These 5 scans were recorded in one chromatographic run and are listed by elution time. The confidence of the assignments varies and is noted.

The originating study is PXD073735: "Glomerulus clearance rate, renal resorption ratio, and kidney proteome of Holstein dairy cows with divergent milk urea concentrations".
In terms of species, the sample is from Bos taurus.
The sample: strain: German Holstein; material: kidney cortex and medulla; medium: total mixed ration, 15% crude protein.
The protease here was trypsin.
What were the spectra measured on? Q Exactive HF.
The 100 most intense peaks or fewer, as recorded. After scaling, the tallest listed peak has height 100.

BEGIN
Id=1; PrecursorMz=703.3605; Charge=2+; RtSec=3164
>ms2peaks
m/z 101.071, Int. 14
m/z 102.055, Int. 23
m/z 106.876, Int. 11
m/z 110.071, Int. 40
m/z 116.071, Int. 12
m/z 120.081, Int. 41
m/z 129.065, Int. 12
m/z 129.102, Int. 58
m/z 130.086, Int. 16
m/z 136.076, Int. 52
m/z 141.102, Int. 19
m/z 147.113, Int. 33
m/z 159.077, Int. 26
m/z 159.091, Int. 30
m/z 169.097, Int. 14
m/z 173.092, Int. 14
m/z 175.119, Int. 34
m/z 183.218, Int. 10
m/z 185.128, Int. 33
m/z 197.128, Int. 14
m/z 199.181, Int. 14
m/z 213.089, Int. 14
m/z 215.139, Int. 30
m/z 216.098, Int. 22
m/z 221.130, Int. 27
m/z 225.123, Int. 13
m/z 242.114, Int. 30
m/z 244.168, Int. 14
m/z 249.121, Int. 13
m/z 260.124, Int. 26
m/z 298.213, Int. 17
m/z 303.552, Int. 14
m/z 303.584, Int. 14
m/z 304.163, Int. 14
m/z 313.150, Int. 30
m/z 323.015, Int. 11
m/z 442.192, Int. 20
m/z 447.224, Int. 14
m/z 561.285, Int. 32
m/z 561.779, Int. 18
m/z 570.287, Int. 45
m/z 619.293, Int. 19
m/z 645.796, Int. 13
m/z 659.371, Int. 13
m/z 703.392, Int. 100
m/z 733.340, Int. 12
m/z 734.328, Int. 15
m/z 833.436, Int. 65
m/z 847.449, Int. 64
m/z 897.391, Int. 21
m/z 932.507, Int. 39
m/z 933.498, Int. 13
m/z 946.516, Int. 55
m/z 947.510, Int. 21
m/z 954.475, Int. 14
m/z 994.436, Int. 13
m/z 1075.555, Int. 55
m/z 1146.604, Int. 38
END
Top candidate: TGTAEVSSILE[Methyl]ER 0.55; else TGTAE[Methyl]VSSILEER 0.25; else TGTAEVSSILEE[Methyl]R 0.05; else something unlisted 0.15
Protein's organism: Bos taurus
Peaks accounted for, assuming the first: [(175.119, "y1"), (304.163, "y2"), (447.224, "y3"), (847.449, "y7"), (946.516, "y8"), (1075.555, "y9"), (1146.604, "y10"), (159.077, "b2"), (260.124, "b3"), (733.340, "b8"), (242.114, "b3-H2O"), (313.150, "b4-H2O"), (442.192, "b5-H2O"), (102.055, "Imm-E")]

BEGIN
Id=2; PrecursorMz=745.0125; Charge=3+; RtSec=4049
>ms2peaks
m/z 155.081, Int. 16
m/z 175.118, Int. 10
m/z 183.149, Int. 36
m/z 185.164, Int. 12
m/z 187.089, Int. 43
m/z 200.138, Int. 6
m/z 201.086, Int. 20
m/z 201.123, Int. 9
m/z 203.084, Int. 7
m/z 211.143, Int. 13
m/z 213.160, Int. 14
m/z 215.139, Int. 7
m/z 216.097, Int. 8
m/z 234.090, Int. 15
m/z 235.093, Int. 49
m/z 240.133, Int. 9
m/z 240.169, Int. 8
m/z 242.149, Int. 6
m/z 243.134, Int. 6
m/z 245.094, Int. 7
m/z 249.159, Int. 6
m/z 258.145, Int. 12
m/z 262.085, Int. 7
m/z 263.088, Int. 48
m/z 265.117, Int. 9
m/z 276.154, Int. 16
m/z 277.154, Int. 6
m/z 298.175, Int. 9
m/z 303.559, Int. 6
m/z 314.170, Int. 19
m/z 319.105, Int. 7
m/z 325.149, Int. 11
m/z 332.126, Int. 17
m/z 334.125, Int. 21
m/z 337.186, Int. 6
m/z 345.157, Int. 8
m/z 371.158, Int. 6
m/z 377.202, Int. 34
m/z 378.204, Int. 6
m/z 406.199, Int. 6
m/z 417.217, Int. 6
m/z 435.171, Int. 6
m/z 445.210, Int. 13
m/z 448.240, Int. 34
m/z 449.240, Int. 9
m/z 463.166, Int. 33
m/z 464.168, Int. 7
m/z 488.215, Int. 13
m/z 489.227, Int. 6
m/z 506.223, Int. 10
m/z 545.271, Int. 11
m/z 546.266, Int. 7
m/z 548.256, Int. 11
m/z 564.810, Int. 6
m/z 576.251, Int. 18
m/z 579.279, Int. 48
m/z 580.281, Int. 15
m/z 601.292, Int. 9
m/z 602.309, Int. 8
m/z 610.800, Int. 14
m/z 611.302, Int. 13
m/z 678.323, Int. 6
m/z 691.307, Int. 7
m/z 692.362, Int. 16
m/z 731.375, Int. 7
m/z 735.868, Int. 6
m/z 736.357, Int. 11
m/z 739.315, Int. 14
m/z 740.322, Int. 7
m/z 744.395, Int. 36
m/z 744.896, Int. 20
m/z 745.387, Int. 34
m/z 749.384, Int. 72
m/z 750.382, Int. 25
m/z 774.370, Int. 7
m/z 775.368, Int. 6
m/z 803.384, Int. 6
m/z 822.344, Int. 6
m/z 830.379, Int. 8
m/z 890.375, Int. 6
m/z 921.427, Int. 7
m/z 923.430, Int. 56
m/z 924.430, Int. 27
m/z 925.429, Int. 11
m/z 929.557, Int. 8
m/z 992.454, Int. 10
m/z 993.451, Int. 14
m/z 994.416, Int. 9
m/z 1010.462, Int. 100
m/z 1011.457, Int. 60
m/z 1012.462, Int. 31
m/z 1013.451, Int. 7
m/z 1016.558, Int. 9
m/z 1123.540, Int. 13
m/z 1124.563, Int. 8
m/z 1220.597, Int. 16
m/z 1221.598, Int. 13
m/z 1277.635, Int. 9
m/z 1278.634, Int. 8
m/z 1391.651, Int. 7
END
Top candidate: MMAEIYTNGPISC[Propionamide]GIMATEK picked at isotope +2 0.95
Modifications: propionamide on C13 | Cleavages seen: 16 of 19 | Protein's organism: Bos taurus
Peaks accounted for: [(276.154, "y2"), (377.202, "y3"), (448.240, "y4"), (579.279, "y5"), (692.362, "y6"), (749.384, "y7"), (923.430, "y8"), (1010.462, "y9"), (1123.540, "y10"), (1220.597, "y11"), (610.800, "y11²⁺"), (1391.651, "y13"), (263.088, "b2"), (334.125, "b3"), (463.166, "b4"), (576.251, "b5"), (739.315, "b6"), (258.145, "y2-H2O"), (731.375, "y7-H2O"), (992.454, "y9-H2O"), (822.344, "b7-H2O"), (235.093, "a2"), (435.171, "a4"), (548.256, "a5"), (155.081, "int. GP"), (183.149, "int. PI-CO"), (201.086, "int. AE"), (201.123, "int. IS"), (203.084, "int. MA"), (211.143, "int. PI"), (215.139, "int. EI-CO"), (216.097, "int. TN"), (234.090, "int. SC[Propionamide]-CO"), (243.134, "int. EI"), (249.159, "int. IY-CO"), (262.085, "int. SC[Propionamide]"), (265.117, "int. YT"), (277.154, "int. IY"), (298.175, "int. PIS"), (314.170, "int. AEI"), (319.105, "int. SC[Propionamide]G"), (332.126, "int. MAE"), (345.157, "int. C[Propionamide]GI"), (378.204, "int. IYT"), (406.199, "int. EIY"), (417.217, "int. IMAT"), (445.210, "int. MAEI"), (449.240, "y4 iso1"), (464.168, "b4 iso1"), (580.281, "y5 iso1"), (611.302, "y11²⁺ iso1"), (740.322, "b6 iso1"), (750.382, "y7 iso1"), (924.430, "y8 iso1"), (925.429, "y8 iso2"), (993.451, "y9-H2O iso1"), (1011.457, "y9 iso1"), (1012.462, "y9 iso2"), (1221.598, "y11 iso1")]

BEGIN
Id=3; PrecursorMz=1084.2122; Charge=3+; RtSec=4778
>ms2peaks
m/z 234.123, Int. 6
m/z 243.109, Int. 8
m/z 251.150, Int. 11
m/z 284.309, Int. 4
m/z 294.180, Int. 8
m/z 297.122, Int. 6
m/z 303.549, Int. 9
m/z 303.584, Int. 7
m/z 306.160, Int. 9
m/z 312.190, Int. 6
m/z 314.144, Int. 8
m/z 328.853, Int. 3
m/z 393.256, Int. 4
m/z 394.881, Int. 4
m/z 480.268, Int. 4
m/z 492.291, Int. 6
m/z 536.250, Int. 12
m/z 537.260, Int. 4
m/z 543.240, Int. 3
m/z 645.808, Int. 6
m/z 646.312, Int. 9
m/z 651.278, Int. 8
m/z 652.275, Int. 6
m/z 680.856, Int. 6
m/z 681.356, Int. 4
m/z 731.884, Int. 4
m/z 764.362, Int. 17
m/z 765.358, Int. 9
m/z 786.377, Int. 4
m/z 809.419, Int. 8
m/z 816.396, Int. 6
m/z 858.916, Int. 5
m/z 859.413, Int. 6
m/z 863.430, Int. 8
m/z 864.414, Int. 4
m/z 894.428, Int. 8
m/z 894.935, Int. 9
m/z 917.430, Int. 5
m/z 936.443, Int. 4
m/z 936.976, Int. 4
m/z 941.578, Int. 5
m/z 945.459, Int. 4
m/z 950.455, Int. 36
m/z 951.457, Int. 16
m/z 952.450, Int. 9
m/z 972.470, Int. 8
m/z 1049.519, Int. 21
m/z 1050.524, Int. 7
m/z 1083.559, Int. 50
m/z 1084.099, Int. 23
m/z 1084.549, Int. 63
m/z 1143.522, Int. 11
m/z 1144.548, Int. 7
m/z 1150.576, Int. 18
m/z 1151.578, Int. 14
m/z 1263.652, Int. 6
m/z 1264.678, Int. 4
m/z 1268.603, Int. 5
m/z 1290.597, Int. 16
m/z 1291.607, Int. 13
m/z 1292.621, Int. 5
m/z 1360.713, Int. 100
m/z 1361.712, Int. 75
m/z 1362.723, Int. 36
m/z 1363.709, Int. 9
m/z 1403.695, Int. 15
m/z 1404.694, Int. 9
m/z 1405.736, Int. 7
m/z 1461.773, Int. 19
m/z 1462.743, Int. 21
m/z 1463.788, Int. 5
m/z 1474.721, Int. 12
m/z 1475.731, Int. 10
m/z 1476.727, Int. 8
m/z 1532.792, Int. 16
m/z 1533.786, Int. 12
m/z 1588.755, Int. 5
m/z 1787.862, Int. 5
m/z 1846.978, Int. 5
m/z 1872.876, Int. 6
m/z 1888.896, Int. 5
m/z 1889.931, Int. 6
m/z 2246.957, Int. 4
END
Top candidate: IHLQTTDYGNFLANQATPLTVSVIDTEMR picked at isotope +2 0.99
Modifications: none | Cleavages seen: 21 of 28 | Protein's organism: Bos taurus
Peaks accounted for: [(306.160, "y2"), (536.250, "y4"), (651.278, "y5"), (764.362, "y6"), (863.430, "y7"), (950.455, "y8"), (1049.519, "y9"), (1150.576, "y10"), (1263.652, "y11"), (1360.713, "y12"), (680.856, "y12²⁺"), (1461.773, "y13"), (1532.792, "y14"), (251.150, "b2"), (492.291, "b4"), (809.419, "b7"), (972.470, "b8"), (1143.522, "b10"), (1290.597, "b11"), (645.808, "b11²⁺"), (1403.695, "b12"), (1474.721, "b13"), (1588.755, "b14"), (858.916, "b15²⁺"), (1787.862, "b16"), (894.428, "b16²⁺"), (1888.896, "b17"), (786.377, "b14-NH3²⁺"), (936.443, "b17-NH3²⁺"), (243.109, "int. NQ"), (294.180, "int. TPL-H2O"), (312.190, "int. TPL"), (314.144, "int. ANQ"), (646.312, "b11²⁺ iso1"), (652.275, "y5 iso1"), (681.356, "y12²⁺ iso1"), (859.413, "b15²⁺ iso1"), (894.935, "b16²⁺ iso1"), (951.457, "y8 iso1"), (1050.524, "y9 iso1"), (1151.578, "y10 iso1"), (1291.607, "b11 iso1"), (1292.621, "b11 iso2"), (1361.712, "y12 iso1"), (1362.723, "y12 iso2"), (1404.694, "b12 iso1"), (1475.731, "b13 iso1"), (1476.727, "b13 iso2"), (1533.786, "y14 iso1")]

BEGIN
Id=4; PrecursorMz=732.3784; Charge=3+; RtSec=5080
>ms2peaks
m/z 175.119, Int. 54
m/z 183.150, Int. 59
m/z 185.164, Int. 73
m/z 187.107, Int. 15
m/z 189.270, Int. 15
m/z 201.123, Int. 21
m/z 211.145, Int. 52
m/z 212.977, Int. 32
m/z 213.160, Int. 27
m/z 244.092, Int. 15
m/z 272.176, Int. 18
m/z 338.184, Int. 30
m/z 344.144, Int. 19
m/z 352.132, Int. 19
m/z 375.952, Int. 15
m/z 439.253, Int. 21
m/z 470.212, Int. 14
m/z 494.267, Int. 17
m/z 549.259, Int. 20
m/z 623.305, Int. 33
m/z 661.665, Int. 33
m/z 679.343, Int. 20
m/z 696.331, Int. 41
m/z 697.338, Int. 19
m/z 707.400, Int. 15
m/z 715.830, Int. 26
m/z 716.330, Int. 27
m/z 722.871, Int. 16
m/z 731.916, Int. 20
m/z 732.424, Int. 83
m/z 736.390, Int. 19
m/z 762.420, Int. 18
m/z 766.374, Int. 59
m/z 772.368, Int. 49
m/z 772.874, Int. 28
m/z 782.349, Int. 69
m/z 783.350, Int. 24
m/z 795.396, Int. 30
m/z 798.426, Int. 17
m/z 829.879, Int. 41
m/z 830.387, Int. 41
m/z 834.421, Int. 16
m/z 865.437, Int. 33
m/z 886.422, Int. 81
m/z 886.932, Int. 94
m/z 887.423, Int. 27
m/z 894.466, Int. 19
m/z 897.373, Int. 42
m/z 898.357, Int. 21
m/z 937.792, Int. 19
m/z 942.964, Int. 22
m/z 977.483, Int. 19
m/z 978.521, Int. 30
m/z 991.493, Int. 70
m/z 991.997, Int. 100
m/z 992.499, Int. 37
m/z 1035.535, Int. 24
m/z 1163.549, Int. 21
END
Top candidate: FGM[Oxidation]LPLDEPTVLVSEFLDR picked at isotope +1 0.90
Modifications: oxidation on M3 | Cleavages seen: 6 of 18 | Protein's organism: Bos taurus
Peaks accounted for: [(175.119, "y1"), (679.343, "y5"), (766.374, "y6"), (865.437, "y7"), (978.521, "y8"), (352.132, "b3"), (772.368, "b7-H2O")]

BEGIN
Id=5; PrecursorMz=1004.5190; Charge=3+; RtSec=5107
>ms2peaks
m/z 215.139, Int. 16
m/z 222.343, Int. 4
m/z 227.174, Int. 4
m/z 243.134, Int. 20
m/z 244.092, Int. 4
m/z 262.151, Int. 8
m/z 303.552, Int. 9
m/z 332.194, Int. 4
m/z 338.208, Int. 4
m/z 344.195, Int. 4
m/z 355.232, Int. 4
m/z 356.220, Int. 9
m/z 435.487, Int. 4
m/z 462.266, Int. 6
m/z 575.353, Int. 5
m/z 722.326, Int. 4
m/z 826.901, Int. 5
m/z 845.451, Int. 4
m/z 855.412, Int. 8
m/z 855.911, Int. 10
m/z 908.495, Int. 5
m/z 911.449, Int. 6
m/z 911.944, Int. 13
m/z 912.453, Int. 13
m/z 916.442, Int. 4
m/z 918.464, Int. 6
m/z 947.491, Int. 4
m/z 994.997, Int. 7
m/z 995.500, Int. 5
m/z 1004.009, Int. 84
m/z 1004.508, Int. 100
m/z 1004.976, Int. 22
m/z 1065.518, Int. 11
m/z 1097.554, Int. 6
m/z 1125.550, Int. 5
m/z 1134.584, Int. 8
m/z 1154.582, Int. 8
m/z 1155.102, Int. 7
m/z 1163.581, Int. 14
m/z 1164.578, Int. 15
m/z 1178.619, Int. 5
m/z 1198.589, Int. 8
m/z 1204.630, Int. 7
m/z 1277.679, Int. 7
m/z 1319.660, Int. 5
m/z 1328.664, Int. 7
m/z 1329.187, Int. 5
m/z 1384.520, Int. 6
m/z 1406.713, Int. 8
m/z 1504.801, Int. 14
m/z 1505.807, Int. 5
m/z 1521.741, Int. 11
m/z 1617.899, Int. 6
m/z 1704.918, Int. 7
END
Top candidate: ELLFTVDSSVSQ[Deamidated]SIGGVILFHETLYQK 0.75; else something unlisted 0.25
Peaks accounted for: [(918.464, "y7"), (1065.518, "y8"), (1178.619, "y9"), (1504.801, "y13"), (1617.899, "y14"), (1704.918, "y15"), (1097.554, "y20²⁺"), (1155.102, "y21²⁺"), (1204.630, "y22²⁺"), (1328.664, "y24²⁺"), (243.134, "b2"), (356.220, "b3"), (908.495, "y16-H2O²⁺"), (1319.660, "y24-H2O²⁺"), (338.208, "b3-H2O"), (215.139, "a2"), (1505.807, "y13 iso1")]